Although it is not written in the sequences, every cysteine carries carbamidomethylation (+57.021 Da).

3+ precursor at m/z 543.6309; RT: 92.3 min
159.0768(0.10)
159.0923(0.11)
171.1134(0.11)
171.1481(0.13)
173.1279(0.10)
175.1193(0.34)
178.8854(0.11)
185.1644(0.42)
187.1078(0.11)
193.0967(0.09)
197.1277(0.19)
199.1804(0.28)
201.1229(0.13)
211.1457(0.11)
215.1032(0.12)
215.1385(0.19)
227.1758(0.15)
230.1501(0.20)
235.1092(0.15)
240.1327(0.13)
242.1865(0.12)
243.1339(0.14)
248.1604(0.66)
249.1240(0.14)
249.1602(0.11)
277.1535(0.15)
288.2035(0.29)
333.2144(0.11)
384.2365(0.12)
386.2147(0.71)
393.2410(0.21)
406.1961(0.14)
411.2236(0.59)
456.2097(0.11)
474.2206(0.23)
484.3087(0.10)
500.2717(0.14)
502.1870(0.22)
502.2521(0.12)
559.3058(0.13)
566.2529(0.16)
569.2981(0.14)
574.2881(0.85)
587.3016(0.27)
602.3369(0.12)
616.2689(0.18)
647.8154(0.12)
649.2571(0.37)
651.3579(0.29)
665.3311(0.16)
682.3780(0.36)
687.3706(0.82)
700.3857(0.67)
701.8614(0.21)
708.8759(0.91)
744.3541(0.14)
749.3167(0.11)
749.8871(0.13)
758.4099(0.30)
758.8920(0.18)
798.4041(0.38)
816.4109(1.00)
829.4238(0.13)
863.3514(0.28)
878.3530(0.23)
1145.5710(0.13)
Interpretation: ILKEESIELYYTK, 0.99
Precursor error: -0.0 ppm
Intensity explained: 50%
Backbone bonds with an ion: 9 of 12
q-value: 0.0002
Matched peaks: 173.1279 -> internal SI-28 | 199.1804 -> a2 | 201.1229 -> internal SI | 215.1385 -> internal IE-28 | 227.1758 -> b2 | 230.1501 -> y2-18 | 242.1865 -> internal LK | 243.1339 -> internal IE | 248.1604 -> y2 | 249.1602 -> internal LY-28 | 277.1535 -> internal LY | 406.1961 -> internal ELY | 411.2236 -> y3 | 474.2206 -> internal KEES | 484.3087 -> b4 | 500.2717 -> internal LKEE | 574.2881 -> y4 | 682.3780 -> b6-18 | 687.3706 -> y5 | 700.3857 -> b6 | 701.8614 -> y11^2 | 749.8871 -> y12-17^2 | 758.4099 -> y12^2 | 798.4041 -> y6-18 | 816.4109 -> y6 | 1145.5710 -> y9

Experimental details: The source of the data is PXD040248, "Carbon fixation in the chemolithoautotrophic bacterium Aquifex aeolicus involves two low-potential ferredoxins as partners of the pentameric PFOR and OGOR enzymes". organism=Aquifex aeolicus. Recorded for this sample: strain: VF5; material: cells; medium: SME mineral medium with H2/CO2 and thiosulfate; time: late exponential phase; extract: soluble fraction. The peptides come from proteins digested with trypsin. Instrument: Q Exactive; fragmentation: HCD.